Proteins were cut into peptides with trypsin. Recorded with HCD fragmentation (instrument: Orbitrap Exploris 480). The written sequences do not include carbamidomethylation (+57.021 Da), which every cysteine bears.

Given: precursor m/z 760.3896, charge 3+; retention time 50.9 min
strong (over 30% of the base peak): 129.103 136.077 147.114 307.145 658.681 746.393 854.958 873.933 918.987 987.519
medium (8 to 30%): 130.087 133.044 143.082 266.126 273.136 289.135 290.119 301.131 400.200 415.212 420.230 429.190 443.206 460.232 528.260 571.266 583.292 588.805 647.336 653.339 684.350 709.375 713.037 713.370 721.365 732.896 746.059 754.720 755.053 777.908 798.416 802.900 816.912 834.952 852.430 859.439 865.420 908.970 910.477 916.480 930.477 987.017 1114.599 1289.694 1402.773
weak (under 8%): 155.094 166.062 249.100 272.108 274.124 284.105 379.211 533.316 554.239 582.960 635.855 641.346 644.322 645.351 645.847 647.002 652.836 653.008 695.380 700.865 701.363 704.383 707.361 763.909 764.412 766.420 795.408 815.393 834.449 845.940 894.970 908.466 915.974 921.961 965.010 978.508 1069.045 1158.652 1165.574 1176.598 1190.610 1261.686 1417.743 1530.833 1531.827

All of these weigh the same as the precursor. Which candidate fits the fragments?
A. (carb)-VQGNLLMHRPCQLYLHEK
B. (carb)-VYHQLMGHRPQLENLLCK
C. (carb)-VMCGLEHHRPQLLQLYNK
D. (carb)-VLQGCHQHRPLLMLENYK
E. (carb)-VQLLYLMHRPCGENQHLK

Answer: B

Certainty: 0.85
Fragment annotation:
y1+	147.114
y2+	307.145
y3+	420.230
y4+	533.316
y9+	1114.599
y10++	635.855
y11++	704.383
y12++	732.896
y13++	798.416
y14++	854.958
y15++	918.987
y16++	987.519
y16+++	658.681
y17++	1069.045
y17+++	713.037
b1+	143.082
b3+	443.206
b4+	571.266
b5+	684.350
b6+	815.393
b9+	1165.574
b9++	583.292
b13++	816.912
b14++	873.933
b15++	930.477
b16++	987.017
y1-H2O+	129.103
y1-NH3+	130.087
y2-H2O+	289.135
y2-NH3+	290.119
y11-H2O++	695.380
y15-NH3++	910.477
b4-NH3+	554.239
b14-NH3++	865.420
b15-NH3++	921.961
b16-NH3++	978.508
a3+	415.212
parent-NH3+++	754.720
internal HQ	266.126
internal YH-CO	273.136
internal LC	274.124
internal YH	301.131
internal HQL	379.211
internal YHQ	429.190
imm(C(cam))	133.044
imm(Y)	136.077
parent-NH3+++ isotope	755.053